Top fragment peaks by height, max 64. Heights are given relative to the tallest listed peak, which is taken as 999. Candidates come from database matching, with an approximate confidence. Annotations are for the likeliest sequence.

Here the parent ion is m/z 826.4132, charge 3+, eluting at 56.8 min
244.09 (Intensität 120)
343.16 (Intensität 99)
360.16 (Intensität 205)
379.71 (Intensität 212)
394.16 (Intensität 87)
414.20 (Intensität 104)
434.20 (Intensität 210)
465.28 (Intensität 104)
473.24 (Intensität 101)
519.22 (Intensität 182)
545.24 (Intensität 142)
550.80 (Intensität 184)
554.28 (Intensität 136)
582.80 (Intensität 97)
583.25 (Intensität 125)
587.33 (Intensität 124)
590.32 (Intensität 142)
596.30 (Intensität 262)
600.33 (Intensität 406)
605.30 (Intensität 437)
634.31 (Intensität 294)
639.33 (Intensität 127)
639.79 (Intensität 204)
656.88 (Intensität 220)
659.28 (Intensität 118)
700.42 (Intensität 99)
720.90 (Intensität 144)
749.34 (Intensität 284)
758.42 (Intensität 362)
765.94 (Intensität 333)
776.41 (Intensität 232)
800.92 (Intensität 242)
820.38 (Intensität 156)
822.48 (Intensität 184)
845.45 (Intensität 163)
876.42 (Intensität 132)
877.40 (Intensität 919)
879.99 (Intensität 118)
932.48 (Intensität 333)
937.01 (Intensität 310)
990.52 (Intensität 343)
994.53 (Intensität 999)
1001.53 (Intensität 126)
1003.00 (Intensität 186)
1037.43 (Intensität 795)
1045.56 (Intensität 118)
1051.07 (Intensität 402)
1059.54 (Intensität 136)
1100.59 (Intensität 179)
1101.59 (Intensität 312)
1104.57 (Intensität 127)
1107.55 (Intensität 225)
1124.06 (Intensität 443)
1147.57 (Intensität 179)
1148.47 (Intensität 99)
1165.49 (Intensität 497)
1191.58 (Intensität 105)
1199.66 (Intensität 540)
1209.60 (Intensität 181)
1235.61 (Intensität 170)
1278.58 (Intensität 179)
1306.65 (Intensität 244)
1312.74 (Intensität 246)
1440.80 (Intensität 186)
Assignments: 244.09 [int(GAD)]; 360.16 [b3]; 434.20 [y4]; 473.24 [b4]; 519.22 [y10++]; 550.80 [b10++]; 583.25 [y11++]; 600.33 [b11++]; 634.31 [y6]; 639.79 [y12++]; 656.88 [b12++]; 720.90 [b13++]; 749.34 [y7]; 776.41 [b6]; 800.92 [b14++]; 820.38 [y8]; 877.40 [y9]; 1001.53 [b9]; 1003.00 [y19++]; 1037.43 [y10]; 1059.54 [y20++]; 1100.59 [b10]; 1124.06 [y21++]; 1148.47 [y11-NH3]; 1165.49 [y11]; 1199.66 [b11]; 1278.58 [y12]; 1312.74 [b12]; 1440.80 [b13]
Top hit: VMEIFRPGAVVLQC[Carbamidomethyl]GADSLSGDR, 99%
PTMs: carbamidomethylation on C14
Calculated mass: 2476.2203 Da
Mass error: -1.0 ppm
Cleavages seen: 14 of 22
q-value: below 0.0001
Order taken from the database: V1-M2, F5-R6, P7-A9, S18-L19, S20-R23

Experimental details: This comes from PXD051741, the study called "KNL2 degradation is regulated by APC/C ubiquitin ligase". The biological source of the sample is Arabidopsis thaliana. Sample conditions: extract: IgG bead affinity purification, in-gel tryptic digest. Proteolysis was carried out with trypsin. Tandem mass spectra were obtained on maXis.